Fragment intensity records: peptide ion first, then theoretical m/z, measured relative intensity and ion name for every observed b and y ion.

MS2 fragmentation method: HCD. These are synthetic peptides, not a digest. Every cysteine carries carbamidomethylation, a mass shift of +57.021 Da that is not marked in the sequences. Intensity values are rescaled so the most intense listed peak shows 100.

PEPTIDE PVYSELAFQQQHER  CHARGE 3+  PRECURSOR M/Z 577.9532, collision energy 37
* 175.1190/32 [y1]
* 197.1284/65 [b2]
* 304.1616/26 [y2]
* 360.1918/12 [b3]
* 413.2017/4 [y6 2+]
* 441.2205/43 [y3]
* 447.2238/8 [b4]
* 486.7359/18 [y7 2+]
* 522.2545/12 [y8 2+]
* 569.2791/41 [y4]
* 576.2664/21 [b5]
* 578.7965/9 [y9 2+]
* 686.8339/11 [y11 2+]
* 689.3505/16 [b6]
* 697.3376/72 [y5]
* 760.3876/4 [b7]
* 825.3962/73 [y6]
* 972.4646/100 [y7]
* 1043.5017/90 [y8]
* 1156.5858/21 [y9]
* 1285.6284/8 [y10]
* 1372.6604/11 [y11]

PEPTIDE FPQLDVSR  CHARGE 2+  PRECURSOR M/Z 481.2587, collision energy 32
* 175.1190/10 [y1]
* 245.1284/15 [b2]
* 262.1510/12 [y2]
* 359.1981/3 [y6 2+]
* 361.2194/35 [y3]
* 373.1870/4 [b3]
* 407.7245/100 [y7 2+]
* 476.2463/39 [y4]
* 589.3304/92 [y5]
* 700.3665/28 [b6]
* 717.3890/90 [y6]
* 814.4418/28 [y7]

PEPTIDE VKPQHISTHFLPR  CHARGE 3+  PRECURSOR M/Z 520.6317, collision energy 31
* 175.1190/3 [y1]
* 228.1707/13 [b2]
* 272.1717/12 [y2]
* 335.1952/7 [y5 2+]
* 385.2558/8 [y3]
* 385.7190/2 [y6 2+]
* 429.2350/3 [y7 2+]
* 485.7771/4 [y8 2+]
* 532.3242/20 [y4]
* 554.3065/47 [y9 2+]
* 618.3358/5 [y10 2+]
* 666.8622/100 [y11 2+]
* 669.3831/8 [y5]
* 730.9097/3 [y12 2+]
* 770.4308/6 [y6]
* 857.4628/34 [y7]
* 970.5469/17 [y8]
* 1107.6058/14 [y9]

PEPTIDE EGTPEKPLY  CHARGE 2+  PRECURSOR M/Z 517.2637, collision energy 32
* 182.0812/73 [y1]
* 187.0713/20 [b2]
* 288.1190/7 [b3]
* 295.1652/8 [y2]
* 373.7078/100 [y6 2+]
* 392.2180/46 [y3]
* 424.2316/4 [y7 2+]
* 520.3130/24 [y4]
* 649.3555/19 [y5]
* 739.3621/2 [b7]
* 746.4083/59 [y6]
* 847.4560/2 [y7]
* 852.4462/3 [b8]
* 904.4775/1 [y8]

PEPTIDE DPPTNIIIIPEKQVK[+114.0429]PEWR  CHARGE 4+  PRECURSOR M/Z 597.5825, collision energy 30
* 175.1190/2 [y1]
* 213.0870/3 [b2]
* 277.1487/5 [y5 3+]
* 294.1505/2 [y4 2+]
* 310.1715/1 [y6 3+]
* 361.1983/5 [y2]
* 470.9211/11 [y10 3+]
* 525.2303/3 [b5]
* 587.2936/15 [y4]
* 592.8304/8 [y8 2+]
* 638.3144/21 [b6]
* 657.3517/4 [y9 2+]
* 705.8781/100 [y10 2+]
* 725.7477/2 [y17 3+]
* 751.3985/19 [b7]
* 762.4201/15 [y11 2+]
* 818.9621/12 [y12 2+]
* 829.4315/8 [y5]
* 864.4825/18 [b8]
* 875.5042/6 [y13 2+]
* 928.4999/6 [y6]
* 989.0676/1 [y15 2+]
* 1056.5585/6 [y7]
* 1184.6534/2 [y8]
* 1410.7488/2 [y10]

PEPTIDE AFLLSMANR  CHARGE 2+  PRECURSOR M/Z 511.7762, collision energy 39
* 175.1190/17 [y1]
* 219.1128/77 [b2]
* 289.1619/5 [y2]
* 332.1969/13 [b3]
* 360.1990/12 [y3]
* 491.2395/17 [y4]
* 578.2715/100 [y5]
* 691.3556/79 [y6]
* 804.4396/47 [y7]

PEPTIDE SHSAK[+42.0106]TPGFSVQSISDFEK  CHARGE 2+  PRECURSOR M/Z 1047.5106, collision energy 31
* 147.1128/7 [y1]
* 225.0982/100 [b2]
* 312.1302/39 [b3]
* 383.1674/18 [b4]
* 423.2238/16 [y3]
* 538.2507/6 [y4]
* 553.2729/49 [b5]
* 625.2828/28 [y5]
* 654.3206/45 [b6]
* 808.3948/5 [b8]
* 825.3989/24 [y7]
* 953.4575/8 [y8]
* 1139.5579/17 [y10]
* 1343.6478/8 [y12]
* 1440.7006/68 [y13]
* 1541.7482/20 [y14]

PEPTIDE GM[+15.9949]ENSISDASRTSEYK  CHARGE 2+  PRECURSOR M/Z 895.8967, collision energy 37
* 147.1128/18 [y1]
* 205.0641/29 [b2]
* 310.1761/33 [y2]
* 334.1067/7 [b3]
* 627.2985/7 [y5]
* 729.3470/5 [y13 2+]
* 783.3995/5 [y6]
* 793.8683/7 [y14 2+]
* 870.4316/16 [y7]
* 941.4687/55 [y8]
* 1056.4956/22 [y9]
* 1143.5277/100 [y10]
* 1256.6117/32 [y11]
* 1343.6438/26 [y12]
* 1457.6866/21 [y13]

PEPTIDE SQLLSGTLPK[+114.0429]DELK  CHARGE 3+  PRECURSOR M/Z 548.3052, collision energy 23
* 147.1128/3 [y1]
* 216.0979/54 [b2]
* 260.1969/6 [y2]
* 329.1819/17 [b3]
* 422.2322/61 [y6 2+]
* 442.2660/5 [b4]
* 478.7742/8 [y7 2+]
* 504.2664/4 [y4]
* 529.2980/2 [b5]
* 557.8088/6 [y9 2+]
* 586.3195/1 [b6]
* 601.3248/24 [y10 2+]
* 657.8668/44 [y11 2+]
* 687.3672/16 [b7]
* 714.4089/100 [y12 2+]
* 746.4043/3 [y5]
* 778.4381/2 [y13 2+]
* 800.4512/3 [b8]
* 843.4570/75 [y6]
* 956.5411/6 [y7]
* 1114.6102/3 [y9]
* 1201.6423/6 [y10]

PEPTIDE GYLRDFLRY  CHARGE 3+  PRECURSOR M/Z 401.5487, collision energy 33
* 182.0812/2 [y1]
* 221.0921/3 [b2]
* 338.1823/4 [y2]
* 435.2350/11 [y6 2+]
* 451.2664/7 [y3]
* 491.7771/100 [y7 2+]
* 573.3087/5 [y8 2+]
* 598.3348/6 [y4]
* 605.3042/1 [b5]
* 713.3617/10 [y5]

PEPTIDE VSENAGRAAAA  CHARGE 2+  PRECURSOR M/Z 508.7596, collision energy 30
* 161.0921/63 [y2]
* 187.1077/62 [b2]
* 393.1987/20 [b8 2+]
* 428.7172/17 [b9 2+]
* 459.2254/11 [y10 2+]
* 516.2889/77 [y6]
* 587.3260/54 [y7]
* 701.3689/100 [y8]
* 785.3900/21 [b8]
* 830.4115/74 [y9]
* 856.4272/55 [b9]
* 917.4435/94 [y10]